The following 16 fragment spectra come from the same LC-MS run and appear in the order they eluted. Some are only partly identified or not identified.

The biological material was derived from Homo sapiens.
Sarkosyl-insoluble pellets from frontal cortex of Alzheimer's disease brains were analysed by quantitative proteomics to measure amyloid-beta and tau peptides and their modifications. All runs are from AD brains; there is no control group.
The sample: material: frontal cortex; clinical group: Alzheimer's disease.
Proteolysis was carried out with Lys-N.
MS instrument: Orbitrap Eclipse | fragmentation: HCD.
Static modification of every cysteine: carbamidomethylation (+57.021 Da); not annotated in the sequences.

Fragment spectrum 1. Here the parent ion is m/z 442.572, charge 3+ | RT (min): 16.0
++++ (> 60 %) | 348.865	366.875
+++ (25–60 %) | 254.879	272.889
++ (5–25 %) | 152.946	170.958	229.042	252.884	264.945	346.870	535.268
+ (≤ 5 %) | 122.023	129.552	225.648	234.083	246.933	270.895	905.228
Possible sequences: no confident match

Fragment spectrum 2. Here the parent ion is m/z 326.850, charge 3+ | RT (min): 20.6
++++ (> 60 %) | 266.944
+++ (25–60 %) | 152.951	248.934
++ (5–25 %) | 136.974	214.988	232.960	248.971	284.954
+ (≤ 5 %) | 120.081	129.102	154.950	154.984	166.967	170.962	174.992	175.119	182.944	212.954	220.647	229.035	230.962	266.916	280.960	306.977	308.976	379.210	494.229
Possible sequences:
- KKDLDGFR, 70%
Assigned peaks:
m/z 175.119: y1 +R
m/z 379.210: y3 +GF
m/z 494.229: y4 +D
m/z 129.102: b2^2+ +KK
m/z 120.081: Imm-F

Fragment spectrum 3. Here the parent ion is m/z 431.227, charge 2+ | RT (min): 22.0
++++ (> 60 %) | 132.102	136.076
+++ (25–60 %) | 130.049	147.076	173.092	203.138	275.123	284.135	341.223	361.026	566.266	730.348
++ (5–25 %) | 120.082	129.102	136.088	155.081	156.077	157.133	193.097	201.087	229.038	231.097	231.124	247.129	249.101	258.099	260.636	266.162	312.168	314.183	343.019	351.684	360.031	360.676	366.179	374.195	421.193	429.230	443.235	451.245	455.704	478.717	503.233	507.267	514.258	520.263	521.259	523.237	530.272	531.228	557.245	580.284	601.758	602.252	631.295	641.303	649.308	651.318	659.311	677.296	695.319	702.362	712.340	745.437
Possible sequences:
- KHYTEAI, 80%
Assigned peaks:
m/z 132.102: y1 +I
m/z 203.138: y2 +A
m/z 266.162: b2 +KH
m/z 429.230: b3 +Y
m/z 530.272: b4 +T
m/z 659.311: b5 +E
m/z 730.348: b6 +A
m/z 641.303: b5-H2O
m/z 712.340: b6-H2O
m/z 136.076: Imm-Y

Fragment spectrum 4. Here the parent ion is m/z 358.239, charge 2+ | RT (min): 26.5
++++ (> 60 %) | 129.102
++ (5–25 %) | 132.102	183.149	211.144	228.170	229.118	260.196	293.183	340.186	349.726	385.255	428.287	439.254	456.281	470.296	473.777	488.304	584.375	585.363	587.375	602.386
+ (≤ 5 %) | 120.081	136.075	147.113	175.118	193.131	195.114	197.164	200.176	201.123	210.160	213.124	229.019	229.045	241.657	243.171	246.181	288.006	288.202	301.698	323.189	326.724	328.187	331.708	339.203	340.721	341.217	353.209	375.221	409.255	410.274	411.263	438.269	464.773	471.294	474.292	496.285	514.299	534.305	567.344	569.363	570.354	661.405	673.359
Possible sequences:
- KVISGVL, 80%
- KVTVGVI, 10%
Another sequence also explains some of the peaks.
Assigned peaks (best match):
m/z 132.102: y1 +L
m/z 375.221: y4 +SGV
m/z 488.304: y5 +I
m/z 587.375: y6 +V
m/z 228.170: b2 +KV
m/z 428.287: b4 +IS
m/z 584.375: b6 +GV
m/z 470.296: y5-H2O
m/z 569.363: y6-H2O
m/z 210.160: b2-H2O
m/z 211.144: b2-NH3
m/z 410.274: b4-H2O
m/z 411.263: b4-NH3
m/z 567.344: b6-NH3
m/z 200.176: a2
m/z 349.726: p-NH3^2+

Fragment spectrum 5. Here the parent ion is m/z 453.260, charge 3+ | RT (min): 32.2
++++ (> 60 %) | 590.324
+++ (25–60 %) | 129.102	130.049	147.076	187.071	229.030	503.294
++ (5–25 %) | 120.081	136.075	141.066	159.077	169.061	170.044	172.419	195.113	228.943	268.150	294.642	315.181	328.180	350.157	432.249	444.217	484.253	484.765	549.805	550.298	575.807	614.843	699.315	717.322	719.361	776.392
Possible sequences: no peptide assigned

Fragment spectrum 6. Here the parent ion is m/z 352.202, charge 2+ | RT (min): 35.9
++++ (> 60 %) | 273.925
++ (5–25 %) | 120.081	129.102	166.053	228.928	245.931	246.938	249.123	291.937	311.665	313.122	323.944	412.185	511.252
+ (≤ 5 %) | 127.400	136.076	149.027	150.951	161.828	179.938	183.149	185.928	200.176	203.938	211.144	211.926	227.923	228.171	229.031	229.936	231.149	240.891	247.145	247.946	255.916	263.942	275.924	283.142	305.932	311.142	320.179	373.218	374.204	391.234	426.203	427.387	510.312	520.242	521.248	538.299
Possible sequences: not identified

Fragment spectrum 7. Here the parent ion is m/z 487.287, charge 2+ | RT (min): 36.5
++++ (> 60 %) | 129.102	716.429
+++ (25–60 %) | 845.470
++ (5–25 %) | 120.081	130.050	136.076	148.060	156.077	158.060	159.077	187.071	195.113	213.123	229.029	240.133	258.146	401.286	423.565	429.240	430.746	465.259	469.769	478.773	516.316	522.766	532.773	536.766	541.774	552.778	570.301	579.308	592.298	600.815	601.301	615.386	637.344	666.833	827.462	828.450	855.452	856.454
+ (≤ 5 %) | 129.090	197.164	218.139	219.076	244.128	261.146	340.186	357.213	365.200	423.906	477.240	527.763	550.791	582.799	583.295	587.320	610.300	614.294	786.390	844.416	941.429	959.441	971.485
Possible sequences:
- KETVDRLL, 99%
Modified residues: none | Monoisotopic mass: 972.5604 Da | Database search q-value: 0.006 | Order not shown by the fragments: none
Assigned peaks:
m/z 401.286: y3 +RLL
m/z 516.316: y4 +D
m/z 615.386: y5 +V
m/z 716.429: y6 +T
m/z 845.470: y7 +E
m/z 258.146: b2 +KE
m/z 365.200: b6^2+
m/z 827.462: y7-H2O
m/z 828.450: y7-NH3
m/z 240.133: b2-H2O
m/z 478.773: p-NH3^2+

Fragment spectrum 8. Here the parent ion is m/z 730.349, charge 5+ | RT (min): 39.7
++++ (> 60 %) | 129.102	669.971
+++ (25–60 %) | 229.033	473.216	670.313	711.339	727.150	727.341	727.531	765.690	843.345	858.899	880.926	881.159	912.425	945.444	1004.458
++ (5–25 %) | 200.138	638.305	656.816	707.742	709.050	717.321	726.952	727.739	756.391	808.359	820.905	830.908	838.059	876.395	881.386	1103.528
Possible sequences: unassigned

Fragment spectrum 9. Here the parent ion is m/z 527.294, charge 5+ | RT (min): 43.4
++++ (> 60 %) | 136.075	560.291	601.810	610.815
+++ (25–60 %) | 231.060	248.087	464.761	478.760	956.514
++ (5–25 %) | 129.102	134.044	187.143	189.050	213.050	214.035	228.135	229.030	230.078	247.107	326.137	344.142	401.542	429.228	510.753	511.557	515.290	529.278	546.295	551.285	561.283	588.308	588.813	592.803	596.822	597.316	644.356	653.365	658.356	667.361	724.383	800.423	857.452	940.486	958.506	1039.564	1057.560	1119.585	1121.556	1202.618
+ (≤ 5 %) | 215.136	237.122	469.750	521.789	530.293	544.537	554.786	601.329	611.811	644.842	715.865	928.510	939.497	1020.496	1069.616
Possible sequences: unassigned

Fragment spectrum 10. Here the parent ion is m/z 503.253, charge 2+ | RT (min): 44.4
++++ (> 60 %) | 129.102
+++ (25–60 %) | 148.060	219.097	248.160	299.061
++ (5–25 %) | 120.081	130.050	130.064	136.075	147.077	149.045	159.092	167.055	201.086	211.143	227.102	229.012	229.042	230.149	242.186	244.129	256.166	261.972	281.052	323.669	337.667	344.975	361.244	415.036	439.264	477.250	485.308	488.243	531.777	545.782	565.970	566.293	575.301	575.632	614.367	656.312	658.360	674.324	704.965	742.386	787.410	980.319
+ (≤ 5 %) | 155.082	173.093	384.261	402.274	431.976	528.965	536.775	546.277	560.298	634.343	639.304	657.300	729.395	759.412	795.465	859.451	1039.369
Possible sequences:
- KSANSWLAE, 90%
Modified residues: none | Monoisotopic mass: 1004.4927 Da | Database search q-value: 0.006 | Source protein: Uncharacterized protein KIAA0513 (KIAA0513, O60268) | Location: 214-222 | Order not shown by the fragments: K1-S5
Assigned peaks:
m/z 148.060: y1 +E
m/z 219.097: y2 +A
m/z 488.243: b5
m/z 674.324: b6 +W
m/z 337.667: b6^2+
m/z 787.410: b7 +L
m/z 130.050: y1-H2O
m/z 201.086: y2-H2O
m/z 656.312: b6-H2O
m/z 657.300: b6-NH3
m/z 759.412: a7
m/z 159.092: Imm-W

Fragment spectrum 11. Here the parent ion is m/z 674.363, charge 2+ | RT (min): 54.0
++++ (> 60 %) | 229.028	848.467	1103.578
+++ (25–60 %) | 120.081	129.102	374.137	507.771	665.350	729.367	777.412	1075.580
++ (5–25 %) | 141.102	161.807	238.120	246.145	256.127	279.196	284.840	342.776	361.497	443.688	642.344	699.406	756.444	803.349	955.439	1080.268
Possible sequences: not identified

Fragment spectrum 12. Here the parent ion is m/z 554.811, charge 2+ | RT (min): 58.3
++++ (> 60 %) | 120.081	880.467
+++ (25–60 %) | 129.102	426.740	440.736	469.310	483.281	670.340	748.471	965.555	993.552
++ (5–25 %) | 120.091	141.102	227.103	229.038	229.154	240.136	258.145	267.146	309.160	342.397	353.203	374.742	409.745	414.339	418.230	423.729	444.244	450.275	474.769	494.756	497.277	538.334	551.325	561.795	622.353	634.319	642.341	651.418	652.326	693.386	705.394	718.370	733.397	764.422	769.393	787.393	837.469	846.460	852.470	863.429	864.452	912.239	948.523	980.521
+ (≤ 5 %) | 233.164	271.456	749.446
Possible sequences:
- KFSRDVFLP, 95%
Modified residues: none | Monoisotopic mass: 1107.6077 Da | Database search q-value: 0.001 | Source protein: Aspartate aminotransferase, mitochondrial (GOT2, P00505) | Location: 150-158 | Order not shown by the fragments: F2-V6
Assigned peaks:
m/z 229.154: y2 +LP
m/z 980.521: y8
m/z 733.397: b6
m/z 880.467: b7 +F
m/z 440.736: b7^2+
m/z 993.552: b8 +L
m/z 497.277: b8^2+
m/z 309.160: b5-NH3^2+
m/z 863.429: b7-NH3
m/z 852.470: a7
m/z 965.555: a8
m/z 120.081: Imm-F

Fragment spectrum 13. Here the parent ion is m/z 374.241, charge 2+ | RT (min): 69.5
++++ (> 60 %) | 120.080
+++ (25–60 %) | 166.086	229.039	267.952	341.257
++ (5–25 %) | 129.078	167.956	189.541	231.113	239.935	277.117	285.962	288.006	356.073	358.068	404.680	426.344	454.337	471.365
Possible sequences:
- KVLLAGF, 60%
Assigned peaks:
m/z 166.086: y1 +F
m/z 341.257: b3 +KVL
m/z 454.337: b4 +L
m/z 426.344: a4
m/z 120.080: Imm-F

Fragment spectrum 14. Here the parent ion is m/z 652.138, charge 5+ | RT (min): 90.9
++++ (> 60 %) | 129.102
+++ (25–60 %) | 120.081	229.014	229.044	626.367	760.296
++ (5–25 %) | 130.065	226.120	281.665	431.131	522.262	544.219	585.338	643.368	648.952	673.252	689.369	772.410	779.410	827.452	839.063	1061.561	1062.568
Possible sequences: no reliable match

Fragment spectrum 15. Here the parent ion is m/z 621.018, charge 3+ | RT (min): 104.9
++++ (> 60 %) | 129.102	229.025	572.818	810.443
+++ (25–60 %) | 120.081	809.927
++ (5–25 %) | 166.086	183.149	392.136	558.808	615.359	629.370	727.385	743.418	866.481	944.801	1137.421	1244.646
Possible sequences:
- KLPRTFCQLILDPIF, 90%
Modified residues: only the fixed ones | Monoisotopic mass: 1860.0332 Da | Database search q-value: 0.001 | Source protein: Elongation factor 2 (EEF2, P13639) | Location: 284-298 | Order not shown by the fragments: K1-L2, P3-L9, L11-D12, P13-I14
Assigned peaks:
m/z 166.086: y1 +F
m/z 810.443: y13^2+
m/z 572.818: b9^2+
m/z 629.370: b10^2+ +I
m/z 743.418: b12^2+ +LD
m/z 120.081: Imm-F

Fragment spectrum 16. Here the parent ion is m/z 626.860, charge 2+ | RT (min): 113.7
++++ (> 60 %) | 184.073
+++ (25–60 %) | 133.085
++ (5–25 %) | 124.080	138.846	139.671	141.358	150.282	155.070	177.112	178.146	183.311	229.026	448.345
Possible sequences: not identified